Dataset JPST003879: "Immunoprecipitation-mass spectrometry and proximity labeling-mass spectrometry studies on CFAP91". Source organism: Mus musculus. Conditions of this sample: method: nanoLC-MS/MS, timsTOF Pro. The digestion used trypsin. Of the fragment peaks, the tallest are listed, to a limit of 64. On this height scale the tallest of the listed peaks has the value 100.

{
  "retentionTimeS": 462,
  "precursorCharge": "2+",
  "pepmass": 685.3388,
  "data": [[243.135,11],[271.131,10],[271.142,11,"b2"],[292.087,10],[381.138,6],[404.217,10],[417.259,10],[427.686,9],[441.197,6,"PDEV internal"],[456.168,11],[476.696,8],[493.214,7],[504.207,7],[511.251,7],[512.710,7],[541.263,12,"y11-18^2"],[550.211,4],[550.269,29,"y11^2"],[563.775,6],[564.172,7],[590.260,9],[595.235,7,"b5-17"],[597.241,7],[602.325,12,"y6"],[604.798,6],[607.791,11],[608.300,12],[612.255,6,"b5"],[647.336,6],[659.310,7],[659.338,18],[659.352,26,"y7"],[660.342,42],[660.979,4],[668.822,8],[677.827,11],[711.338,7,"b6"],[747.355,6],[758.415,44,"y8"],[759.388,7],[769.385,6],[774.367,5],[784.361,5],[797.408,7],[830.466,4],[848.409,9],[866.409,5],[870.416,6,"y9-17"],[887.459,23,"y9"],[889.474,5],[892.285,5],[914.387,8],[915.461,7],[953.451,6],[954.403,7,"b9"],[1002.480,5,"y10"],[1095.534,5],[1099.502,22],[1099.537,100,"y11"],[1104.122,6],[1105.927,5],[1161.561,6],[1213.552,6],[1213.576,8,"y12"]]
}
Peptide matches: {"(+57.02)-VNPDEVGGEALGR": 0.80}
Observed mass: 1368.663 Da